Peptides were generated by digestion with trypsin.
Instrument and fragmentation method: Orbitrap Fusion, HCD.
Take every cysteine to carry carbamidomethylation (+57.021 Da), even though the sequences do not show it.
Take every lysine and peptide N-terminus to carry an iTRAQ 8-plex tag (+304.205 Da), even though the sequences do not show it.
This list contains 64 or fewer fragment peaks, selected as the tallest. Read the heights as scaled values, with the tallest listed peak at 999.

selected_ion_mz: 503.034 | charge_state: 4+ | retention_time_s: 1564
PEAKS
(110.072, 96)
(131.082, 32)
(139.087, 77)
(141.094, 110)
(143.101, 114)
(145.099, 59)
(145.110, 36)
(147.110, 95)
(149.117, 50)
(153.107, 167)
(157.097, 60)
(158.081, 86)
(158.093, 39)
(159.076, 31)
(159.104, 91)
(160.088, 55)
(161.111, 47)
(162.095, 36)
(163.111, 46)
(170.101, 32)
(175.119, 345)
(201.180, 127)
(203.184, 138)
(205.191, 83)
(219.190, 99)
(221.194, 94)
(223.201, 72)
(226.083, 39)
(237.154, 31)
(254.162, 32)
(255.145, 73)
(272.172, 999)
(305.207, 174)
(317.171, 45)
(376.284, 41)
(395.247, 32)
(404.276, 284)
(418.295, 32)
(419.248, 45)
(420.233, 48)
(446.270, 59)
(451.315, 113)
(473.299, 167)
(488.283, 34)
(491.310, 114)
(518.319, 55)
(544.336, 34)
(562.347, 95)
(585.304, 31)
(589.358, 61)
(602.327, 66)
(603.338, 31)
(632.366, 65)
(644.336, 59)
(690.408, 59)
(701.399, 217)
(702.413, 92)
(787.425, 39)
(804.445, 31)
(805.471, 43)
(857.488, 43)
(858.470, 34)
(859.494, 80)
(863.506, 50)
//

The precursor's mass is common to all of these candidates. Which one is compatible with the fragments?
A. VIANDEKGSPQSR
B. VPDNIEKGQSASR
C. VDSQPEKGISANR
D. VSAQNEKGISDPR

Choose D, VSAQNEKGISDPR.

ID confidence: 99%
Assignments: 175.119 y1; 272.172 y2; 644.336 y6; 603.338 y8²⁺; 404.276 b1; 491.310 b2; 562.347 b3; 690.408 b4; 804.445 b5; 158.093 y1-NH3; 254.162 y2-H2O; 255.145 y2-NH3; 473.299 b2-H2O; 544.336 b3-H2O; 787.425 b5-NH3; 376.284 a1; 131.082 SA-CO internal; 159.076 SA internal